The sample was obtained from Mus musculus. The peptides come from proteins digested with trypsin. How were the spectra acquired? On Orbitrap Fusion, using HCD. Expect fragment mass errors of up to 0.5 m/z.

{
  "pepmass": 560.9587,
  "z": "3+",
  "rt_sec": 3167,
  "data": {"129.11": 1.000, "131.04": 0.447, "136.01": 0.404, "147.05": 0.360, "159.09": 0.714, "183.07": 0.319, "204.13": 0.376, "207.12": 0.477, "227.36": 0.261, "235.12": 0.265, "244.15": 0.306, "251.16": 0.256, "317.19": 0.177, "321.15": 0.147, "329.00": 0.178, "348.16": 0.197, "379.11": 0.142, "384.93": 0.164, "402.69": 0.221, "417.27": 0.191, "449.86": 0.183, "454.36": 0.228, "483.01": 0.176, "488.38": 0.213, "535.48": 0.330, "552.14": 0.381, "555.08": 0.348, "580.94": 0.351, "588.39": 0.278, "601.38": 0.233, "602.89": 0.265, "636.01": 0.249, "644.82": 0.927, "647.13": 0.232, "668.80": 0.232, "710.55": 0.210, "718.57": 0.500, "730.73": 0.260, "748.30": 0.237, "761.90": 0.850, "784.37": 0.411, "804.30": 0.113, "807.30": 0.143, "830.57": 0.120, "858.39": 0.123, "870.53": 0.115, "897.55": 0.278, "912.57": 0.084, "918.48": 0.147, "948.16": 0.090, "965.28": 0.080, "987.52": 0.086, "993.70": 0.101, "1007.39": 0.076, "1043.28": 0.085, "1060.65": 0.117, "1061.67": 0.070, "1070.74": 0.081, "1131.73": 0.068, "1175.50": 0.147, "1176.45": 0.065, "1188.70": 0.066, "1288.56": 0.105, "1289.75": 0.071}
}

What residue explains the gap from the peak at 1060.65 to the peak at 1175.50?
The two peaks differ by 114.85; this matches aspartate (D), residue mass 115.03.

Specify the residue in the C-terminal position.
Lysine, K.

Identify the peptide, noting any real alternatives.
GTSFLDYLSDKHLGK
How sure: firm, 99%

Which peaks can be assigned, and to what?
- 129.11: y1-H2O+
- 131.04: a2+
- 136.01: Imm-Y
- 147.05: y1+
- 159.09: b2+
- 204.13: y2+
- 317.19: y3+
- 454.36: y4+
- 555.08: p-H2O+++
- 588.39: y10++
- 636.01: y11-H2O++
- 644.82: y11++
- 718.57: y12++
- 761.90: y13++
- 784.37: b7+ or y7+
- 897.55: y8+
- 1060.65: y9+
- 1061.67: y9+ iso1
- 1175.50: y10+
- 1176.45: y10+ iso1
- 1288.56: y11+
- 1289.75: y11+ iso1